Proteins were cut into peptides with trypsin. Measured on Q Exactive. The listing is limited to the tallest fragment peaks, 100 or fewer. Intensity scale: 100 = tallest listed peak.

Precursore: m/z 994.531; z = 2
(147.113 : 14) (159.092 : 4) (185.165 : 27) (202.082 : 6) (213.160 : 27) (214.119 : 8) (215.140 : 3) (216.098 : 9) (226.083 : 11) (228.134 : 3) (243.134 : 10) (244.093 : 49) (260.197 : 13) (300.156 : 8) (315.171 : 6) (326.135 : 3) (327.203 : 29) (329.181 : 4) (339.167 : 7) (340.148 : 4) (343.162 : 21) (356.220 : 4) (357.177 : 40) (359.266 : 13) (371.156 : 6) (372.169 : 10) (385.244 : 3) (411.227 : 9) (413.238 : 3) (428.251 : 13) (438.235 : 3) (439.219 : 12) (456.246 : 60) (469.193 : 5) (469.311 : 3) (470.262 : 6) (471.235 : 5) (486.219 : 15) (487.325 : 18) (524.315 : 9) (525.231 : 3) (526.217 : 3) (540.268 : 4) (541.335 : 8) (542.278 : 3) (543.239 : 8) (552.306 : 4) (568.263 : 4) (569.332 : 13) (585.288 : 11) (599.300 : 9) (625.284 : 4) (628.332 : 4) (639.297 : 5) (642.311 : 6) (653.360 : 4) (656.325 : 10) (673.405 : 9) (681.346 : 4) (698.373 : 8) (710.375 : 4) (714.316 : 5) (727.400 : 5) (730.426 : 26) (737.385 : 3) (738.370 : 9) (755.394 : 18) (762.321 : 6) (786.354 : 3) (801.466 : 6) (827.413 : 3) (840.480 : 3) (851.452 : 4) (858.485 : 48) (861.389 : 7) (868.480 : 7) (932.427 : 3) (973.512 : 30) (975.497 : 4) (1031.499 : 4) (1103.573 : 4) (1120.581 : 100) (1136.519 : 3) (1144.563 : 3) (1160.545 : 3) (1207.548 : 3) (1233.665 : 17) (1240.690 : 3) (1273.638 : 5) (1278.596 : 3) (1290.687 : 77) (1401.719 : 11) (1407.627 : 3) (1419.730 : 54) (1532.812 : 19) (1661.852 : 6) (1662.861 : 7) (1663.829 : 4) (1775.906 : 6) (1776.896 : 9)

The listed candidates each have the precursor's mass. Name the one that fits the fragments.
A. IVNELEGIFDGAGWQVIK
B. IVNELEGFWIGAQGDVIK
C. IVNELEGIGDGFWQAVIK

Option A: IVNELEGIFDGAGWQVIK. Count of matched b and y ions: 24 for A, 17 for B and 18 for C.

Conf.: 0.99
Assignments:
| m/z | ion |
|---|---|
| 147.113 | y(1) |
| 159.092 | immonium W |
| 185.165 | a(2) |
| 213.160 | b(2) |
| 214.119 | VN internal |
| 215.140 | EL-CO internal |
| 216.098 | NE-CO internal |
| 226.083 | NE-H2O internal |
| 228.134 | QV internal |
| 243.134 | EL internal |
| 244.093 | NE internal |
| 260.197 | y(2) |
| 300.156 | LEG internal |
| 327.203 | b(3) |
| 339.167 | NEL-H2O internal |
| 343.162 | VNE internal |
| 357.177 | NEL internal |
| 359.266 | y(3) |
| 372.169 | GWQ internal |
| 413.238 | LEGI internal |
| 428.251 | a(4) |
| 438.235 | b(4)-H2O |
| 439.219 | b(4)-NH3 |
| 456.246 | b(4) |
| 469.311 | y(4)-H2O |
| 471.235 | GWQV internal |
| 486.219 | NELE internal |
| 487.325 | y(4) |
| 541.335 | a(5) |
| 552.306 | b(5)-NH3 |
| 569.332 | b(5) |
| 673.405 | y(5) |
| 681.346 | b(6)-NH3 |
| 698.373 | b(6) |
| 710.375 | y(13)^2 |
| 727.400 | a(7) |
| 730.426 | y(6) |
| 737.385 | b(7)-H2O |
| 738.370 | b(7)-NH3 |
| 755.394 | b(7) |
| 801.466 | y(7) |
| 840.480 | a(8) |
| 851.452 | b(8)-NH3 |
| 858.485 | y(8) |
| 868.480 | b(8) |
| 973.512 | y(9) |
| 1120.581 | y(10) |
| 1233.665 | y(11) |
| 1290.687 | y(12) |
| 1401.719 | y(13)-H2O |
| 1419.730 | y(13) |
| 1532.812 | y(14) |
| 1661.852 | y(15) |
| 1662.861 | y(15) 13C |
| 1775.906 | y(16) |
| 1776.896 | y(16) 13C |